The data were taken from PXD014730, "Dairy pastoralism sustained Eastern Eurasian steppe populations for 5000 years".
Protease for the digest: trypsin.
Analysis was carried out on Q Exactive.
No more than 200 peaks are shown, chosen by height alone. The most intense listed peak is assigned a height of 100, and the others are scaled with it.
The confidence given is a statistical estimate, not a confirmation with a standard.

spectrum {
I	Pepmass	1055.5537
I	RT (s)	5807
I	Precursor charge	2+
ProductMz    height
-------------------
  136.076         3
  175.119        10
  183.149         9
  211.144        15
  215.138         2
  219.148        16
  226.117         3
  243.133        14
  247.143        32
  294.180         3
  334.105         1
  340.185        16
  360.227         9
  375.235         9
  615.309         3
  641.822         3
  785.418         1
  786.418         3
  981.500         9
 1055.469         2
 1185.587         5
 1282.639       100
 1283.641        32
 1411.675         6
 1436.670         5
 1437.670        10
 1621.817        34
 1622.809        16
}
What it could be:
#1 FVIEPLEPGFGYTLGN(deam)SLR (confidence 50%)
#2 FVLEPLEPGFGYTLGN(deam)SLR (confidence 50%)
Matched peaks, assuming the first: 136.076 [imm. Y], 175.119 [y1], 183.149 [int. PL-CO], 211.144 [int. PL], 215.138 [int. TL], 219.148 [a2], 243.133 [int. IE], 247.143 [b2], 340.185 [int. IEP], 360.227 [b3], 375.235 [y3], 641.822 [y12(2+)], 981.500 [y9], 1185.587 [y11], 1282.639 [y12], 1283.641 [y12 iso1], 1411.675 [y13], 1621.817 [y15], 1622.809 [y15 iso1]